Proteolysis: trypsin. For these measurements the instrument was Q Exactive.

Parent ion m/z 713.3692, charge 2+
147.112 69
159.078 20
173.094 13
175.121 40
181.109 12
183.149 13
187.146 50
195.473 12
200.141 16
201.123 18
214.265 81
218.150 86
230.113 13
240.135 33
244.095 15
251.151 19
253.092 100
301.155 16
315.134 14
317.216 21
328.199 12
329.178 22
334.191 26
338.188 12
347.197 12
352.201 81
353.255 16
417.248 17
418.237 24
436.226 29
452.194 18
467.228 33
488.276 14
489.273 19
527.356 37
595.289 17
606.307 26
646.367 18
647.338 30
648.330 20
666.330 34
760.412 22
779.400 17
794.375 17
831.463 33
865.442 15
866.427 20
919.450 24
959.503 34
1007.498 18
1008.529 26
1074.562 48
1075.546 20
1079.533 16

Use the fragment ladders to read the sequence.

The precursor has m/z 713.3692 and charge 2+, which gives a neutral mass of 1424.724 Da.

y ions, from the C-terminus, starting at water plus a proton (19.018):
y1 147.112: +128.094 = K
y2 218.150: +71.038 = A
y3 347.197: +129.047 = a mass that would fit E
y4 418.237: +71.040 = A
y5 489.273: +71.036 = A
y7 647.338: +158.065 = a mass that would fit A + S, or G + T
y8 760.412: +113.074 = L/I
y9 831.463: +71.051 = A
y10 959.503: +128.040 = Q
The whole peptide (MH+) lies 466.23 above the last y ion, matching an open gap

b ladder (N-terminus first), start = proton (1.007):
b ion 352.201: +351.194 = an open gap
b ion 467.228: +115.027 = D
b ion 595.289: +128.061 = Q
b ion 666.330: +71.041 = A
b ion 779.400: +113.070 = L/I
b ion 866.427: +87.027 = S
b ion 1079.533: +213.106 = a mass that would fit G + R, or N + V
From the final b ion to the full peptide (MH+, water subtracted): 328.19 = an open gap

Joining the ladders at b 866.427 and y 489.273: 71.04 = A

Putting the steps together: [351.194 Da]DQALSAAA[129.047 Da]AK. This is not a full sequence. Mass does not tell L from I, so L stands for either.

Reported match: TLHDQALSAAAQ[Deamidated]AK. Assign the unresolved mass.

TLH accounts for the 351.194 gap (calc. 351.191).
Q[Deamidated] accounts for the 129.047 gap (calc. 129.043).
The peptide's calculated mass is 1424.726 Da.

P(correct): 90%
Peak assignments: y1 147.112; int(SA) 159.078; a2 187.146; y2-H2O 200.141; y2-NH3 201.123; y2 218.150; int(SAA) 230.113; int(DQ) 244.095; int(LH) 251.151; int(SAAA) 301.155; int(DQA) 315.134; b3-H2O 334.191; y3 347.197; b3 352.201; y4 418.237; int(HDQA) 452.194; b4 467.228; y5 489.273; b5 595.289; y12^2 606.307; y7 647.338; b6 666.330; y8 760.412; b7 779.400; y9 831.463; b8 866.427; b9-H2O 919.450; y10 959.503; b10 1008.529; y11 1074.562; b11 1079.533